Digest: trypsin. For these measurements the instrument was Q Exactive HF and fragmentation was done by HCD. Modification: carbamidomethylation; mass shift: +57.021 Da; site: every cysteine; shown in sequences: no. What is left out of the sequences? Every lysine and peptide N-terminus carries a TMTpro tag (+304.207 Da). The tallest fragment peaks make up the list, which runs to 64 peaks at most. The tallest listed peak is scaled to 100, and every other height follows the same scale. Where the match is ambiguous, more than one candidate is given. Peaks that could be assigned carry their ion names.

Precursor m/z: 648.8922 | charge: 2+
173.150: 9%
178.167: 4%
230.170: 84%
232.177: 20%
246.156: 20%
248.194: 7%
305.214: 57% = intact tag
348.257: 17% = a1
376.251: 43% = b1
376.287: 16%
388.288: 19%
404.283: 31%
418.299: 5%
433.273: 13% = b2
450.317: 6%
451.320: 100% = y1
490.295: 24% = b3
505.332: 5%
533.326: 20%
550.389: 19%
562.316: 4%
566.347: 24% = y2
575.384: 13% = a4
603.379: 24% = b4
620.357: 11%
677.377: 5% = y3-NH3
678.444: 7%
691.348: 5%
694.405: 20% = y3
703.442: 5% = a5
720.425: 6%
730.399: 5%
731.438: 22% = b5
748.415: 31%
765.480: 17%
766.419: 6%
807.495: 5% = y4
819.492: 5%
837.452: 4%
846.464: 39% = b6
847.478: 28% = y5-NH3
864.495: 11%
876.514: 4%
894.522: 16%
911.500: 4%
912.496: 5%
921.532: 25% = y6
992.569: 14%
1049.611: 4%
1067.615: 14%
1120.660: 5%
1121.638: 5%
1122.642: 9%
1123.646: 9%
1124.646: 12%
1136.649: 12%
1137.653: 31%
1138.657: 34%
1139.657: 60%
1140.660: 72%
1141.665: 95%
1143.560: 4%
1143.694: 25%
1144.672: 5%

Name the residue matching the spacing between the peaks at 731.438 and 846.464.
Subtraction gives 115.026, which matches the residue mass of aspartate (D) (115.027).

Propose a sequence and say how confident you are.
AGGLQDK (confidence 99%)